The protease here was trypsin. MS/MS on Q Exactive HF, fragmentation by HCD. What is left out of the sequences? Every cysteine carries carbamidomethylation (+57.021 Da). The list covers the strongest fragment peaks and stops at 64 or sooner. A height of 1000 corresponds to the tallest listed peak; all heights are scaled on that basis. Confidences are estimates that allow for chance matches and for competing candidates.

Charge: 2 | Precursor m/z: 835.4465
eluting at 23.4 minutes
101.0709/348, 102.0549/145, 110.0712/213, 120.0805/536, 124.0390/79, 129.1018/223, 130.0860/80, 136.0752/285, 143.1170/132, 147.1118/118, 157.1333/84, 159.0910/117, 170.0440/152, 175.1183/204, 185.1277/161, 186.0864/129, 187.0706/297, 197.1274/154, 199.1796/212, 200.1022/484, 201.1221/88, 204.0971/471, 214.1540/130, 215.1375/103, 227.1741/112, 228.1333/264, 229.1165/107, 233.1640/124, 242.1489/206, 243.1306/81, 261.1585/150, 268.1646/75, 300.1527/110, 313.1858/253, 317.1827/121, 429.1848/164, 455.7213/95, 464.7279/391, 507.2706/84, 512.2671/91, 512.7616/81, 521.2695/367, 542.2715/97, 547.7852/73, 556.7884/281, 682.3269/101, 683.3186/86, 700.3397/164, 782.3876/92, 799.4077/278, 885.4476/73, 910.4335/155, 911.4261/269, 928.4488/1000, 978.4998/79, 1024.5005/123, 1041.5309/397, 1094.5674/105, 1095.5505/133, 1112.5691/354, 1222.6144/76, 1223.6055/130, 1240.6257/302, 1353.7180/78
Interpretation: QYHLSAVEIAQIINA (confidence 99%)
Modified residues: none
Monoisotopic mass: 1668.8835 Da
Measured neutral mass: 1668.878 Da
Order taken from the database: Q1-H3, S5-A6, N14-A15
Ions assigned: b8 (928.45); internal-AQ (200.10); y2 (204.10); b9 (1041.53); b8^2 (464.73); b9^2 (521.27); b10 (1112.57); a1 (101.07); b11 (1240.63); y2-17 (187.07); immonium Y (136.08); b10^2 (556.79); b7 (799.41); b8-17 (911.43); internal-IN (228.13); internal-IAQ (313.19); immonium H (110.07); internal-II-28 (199.18); internal-QI (242.15); b6 (700.34); b3 (429.18); internal-IA (185.13); b8-18 (910.43); immonium E (102.05); b10-17 (1095.55); b11-17 (1223.61); internal-QI-28 (214.15); y2-18 (186.09); b9-17 (1024.50); y3 (317.18); internal-II (227.17); y3-17 (300.15); internal-VE (229.12); b10-18 (1094.57); internal-EI-28 (215.14); b6-18 (682.33); b4 (542.27); b8-18^2 (455.72); b7-17 (782.39); b9-18^2 (512.27); internal-LS (201.12); b6-17 (683.32); internal-IA-28 (157.13); internal-EI (243.13); b9-17^2 (512.76); b12 (1353.72); b11-18 (1222.61); b10-18^2 (547.79)